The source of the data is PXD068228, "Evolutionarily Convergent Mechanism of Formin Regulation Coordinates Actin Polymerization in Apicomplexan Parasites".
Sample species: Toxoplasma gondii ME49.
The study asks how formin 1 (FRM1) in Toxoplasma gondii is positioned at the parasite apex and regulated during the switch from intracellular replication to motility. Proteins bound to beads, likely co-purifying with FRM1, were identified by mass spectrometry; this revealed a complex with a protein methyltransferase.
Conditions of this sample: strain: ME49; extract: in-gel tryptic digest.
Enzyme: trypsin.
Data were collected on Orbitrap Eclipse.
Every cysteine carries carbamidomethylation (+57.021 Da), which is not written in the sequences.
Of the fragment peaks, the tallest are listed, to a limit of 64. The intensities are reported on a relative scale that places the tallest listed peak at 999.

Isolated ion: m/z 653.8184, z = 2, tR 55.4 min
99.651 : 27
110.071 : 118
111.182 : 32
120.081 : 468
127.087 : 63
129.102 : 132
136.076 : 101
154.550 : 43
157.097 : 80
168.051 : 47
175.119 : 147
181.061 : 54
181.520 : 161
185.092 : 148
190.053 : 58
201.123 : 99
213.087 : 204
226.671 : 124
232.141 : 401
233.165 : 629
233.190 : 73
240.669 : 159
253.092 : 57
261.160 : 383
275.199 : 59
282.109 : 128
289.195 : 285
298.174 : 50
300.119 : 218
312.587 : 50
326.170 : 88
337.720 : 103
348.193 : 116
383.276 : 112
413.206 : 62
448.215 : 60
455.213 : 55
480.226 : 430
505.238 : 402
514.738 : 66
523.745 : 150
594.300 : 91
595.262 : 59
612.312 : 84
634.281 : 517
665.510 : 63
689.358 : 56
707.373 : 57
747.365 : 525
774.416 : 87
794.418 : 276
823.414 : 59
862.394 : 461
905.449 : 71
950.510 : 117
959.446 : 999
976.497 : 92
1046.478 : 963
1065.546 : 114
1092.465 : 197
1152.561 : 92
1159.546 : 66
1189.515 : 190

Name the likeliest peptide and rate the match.
FLSPDIEGTDGR (prob. 99%)

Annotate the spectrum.
immonium F (120.081); internal-SP-CO (157.097); y1 (175.119); internal-SP (185.092); internal-LS (201.123); internal-PD (213.087); y2 (232.141); a2 (233.165); b2 (261.160); internal-SPD-H2O (282.109); internal-SPD (300.119); internal-PDI (326.170); b3 (348.193); internal-LSPD (413.206); y4 (448.215); internal-PDIE (455.213); y9(2+) (480.226); y5 (505.238); y10-H2O(2+) (514.738); y10(2+) (523.745); y6 (634.281); y7 (747.365); y8 (862.394); y9 (959.446); y10 (1046.478)